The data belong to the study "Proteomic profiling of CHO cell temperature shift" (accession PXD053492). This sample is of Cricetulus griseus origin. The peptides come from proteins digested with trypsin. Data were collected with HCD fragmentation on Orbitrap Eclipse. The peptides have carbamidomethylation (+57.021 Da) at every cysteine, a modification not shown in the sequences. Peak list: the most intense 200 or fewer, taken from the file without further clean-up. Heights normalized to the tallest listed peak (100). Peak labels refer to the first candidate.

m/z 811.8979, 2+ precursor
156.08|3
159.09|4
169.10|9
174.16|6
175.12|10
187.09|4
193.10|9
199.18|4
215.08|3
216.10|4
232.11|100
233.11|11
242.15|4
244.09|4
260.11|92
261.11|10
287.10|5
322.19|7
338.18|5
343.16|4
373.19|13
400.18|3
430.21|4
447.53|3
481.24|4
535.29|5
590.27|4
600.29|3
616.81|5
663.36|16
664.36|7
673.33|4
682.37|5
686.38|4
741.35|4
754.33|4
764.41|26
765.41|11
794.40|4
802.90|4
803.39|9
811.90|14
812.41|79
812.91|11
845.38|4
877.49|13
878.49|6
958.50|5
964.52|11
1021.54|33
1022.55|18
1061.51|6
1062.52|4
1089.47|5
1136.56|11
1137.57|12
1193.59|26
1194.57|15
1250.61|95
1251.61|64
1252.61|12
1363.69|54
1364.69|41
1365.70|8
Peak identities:
175.12 y1
232.11 a2
233.11 a2 13C
260.11 b2
261.11 b2 13C
287.10 int GGDG
322.19 y2
343.16 int IGGD
373.19 b3
430.21 b4
535.29 y4
616.81 y13-H2O(2+)
663.36 y6
664.36 y6 13C
764.41 y7
765.41 y7 13C
802.90 precursor-H2O(2+)
803.39 precursor-NH3(2+)
811.90 precursor(2+)
877.49 y8
878.49 y8 13C
964.52 y9
1021.54 y10
1022.55 y10 13C
1136.56 y11
1193.59 y12
1250.61 y13
1251.61 y13 13C
1252.61 y13 13C2
1363.69 y14
1364.69 y14 13C
1365.70 y14 13C2
Top hit: CVIGGDGSLTGANVFR
Probability correct: 0.99
PTMs: only the fixed ones
Molecular formula: C68H111N21O23S
Error: -4.3 ppm
Bonds covered: 12 of 15
Precursor neutral mass: 1621.781 Da
Termini: one end was not made by the enzyme
Order not fixed by the main ion series: C1-V2, G11-A12, N13-V14